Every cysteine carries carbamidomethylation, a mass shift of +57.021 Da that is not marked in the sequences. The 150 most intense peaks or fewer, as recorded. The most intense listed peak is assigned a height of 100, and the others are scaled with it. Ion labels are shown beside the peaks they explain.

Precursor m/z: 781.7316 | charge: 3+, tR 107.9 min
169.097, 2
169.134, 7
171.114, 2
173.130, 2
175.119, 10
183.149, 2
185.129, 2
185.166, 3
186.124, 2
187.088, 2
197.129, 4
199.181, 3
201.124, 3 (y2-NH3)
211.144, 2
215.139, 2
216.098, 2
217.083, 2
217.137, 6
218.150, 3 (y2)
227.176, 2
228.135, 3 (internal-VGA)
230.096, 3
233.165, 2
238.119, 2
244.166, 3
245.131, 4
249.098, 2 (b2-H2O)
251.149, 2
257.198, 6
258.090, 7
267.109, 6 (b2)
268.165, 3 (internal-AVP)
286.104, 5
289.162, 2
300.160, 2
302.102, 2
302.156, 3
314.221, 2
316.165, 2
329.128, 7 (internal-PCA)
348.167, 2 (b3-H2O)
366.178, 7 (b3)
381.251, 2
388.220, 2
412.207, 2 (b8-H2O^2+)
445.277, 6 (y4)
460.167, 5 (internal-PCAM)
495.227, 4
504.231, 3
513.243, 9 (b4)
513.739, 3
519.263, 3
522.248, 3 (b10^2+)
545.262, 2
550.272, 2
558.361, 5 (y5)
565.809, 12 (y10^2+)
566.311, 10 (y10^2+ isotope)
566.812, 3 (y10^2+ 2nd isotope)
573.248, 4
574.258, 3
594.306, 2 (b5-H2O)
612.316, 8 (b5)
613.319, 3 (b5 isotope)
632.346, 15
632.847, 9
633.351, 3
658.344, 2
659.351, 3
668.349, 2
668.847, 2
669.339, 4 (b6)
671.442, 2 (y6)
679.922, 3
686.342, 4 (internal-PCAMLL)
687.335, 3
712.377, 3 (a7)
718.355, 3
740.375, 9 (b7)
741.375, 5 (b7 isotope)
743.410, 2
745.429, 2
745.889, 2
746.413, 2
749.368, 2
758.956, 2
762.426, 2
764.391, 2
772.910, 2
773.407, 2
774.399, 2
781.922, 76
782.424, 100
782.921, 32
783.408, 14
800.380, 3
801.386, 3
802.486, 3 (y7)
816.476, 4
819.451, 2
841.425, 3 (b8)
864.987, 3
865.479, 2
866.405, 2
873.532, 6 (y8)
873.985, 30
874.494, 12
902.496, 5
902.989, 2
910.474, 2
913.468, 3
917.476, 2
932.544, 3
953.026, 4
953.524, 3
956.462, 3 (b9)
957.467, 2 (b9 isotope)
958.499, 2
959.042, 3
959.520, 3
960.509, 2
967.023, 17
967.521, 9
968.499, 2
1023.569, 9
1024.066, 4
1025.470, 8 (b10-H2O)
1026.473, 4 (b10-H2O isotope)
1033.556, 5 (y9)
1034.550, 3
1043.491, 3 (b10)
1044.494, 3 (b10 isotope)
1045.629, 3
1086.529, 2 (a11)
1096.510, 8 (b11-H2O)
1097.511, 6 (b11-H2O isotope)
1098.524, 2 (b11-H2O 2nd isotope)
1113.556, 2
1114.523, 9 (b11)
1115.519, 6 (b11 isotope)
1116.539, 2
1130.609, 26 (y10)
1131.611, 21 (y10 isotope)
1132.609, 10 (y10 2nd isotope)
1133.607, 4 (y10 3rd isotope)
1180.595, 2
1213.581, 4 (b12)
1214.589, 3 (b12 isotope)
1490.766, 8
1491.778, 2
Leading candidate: EHVFVGATDSAVPCAMLLNLAK
How sure: 99%
Theoretical neutral mass: 2342.1763 Da
Bonds covered: 18 of 21

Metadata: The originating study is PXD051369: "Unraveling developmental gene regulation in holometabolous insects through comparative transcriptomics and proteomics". Taxonomy: Bombyx mori. Conditions of this sample: material: whole animal; time: egg, freshly laid (white); stage: egg. The digesting enzyme was trypsin. Acquisition: HCD on Orbitrap Exploris 480.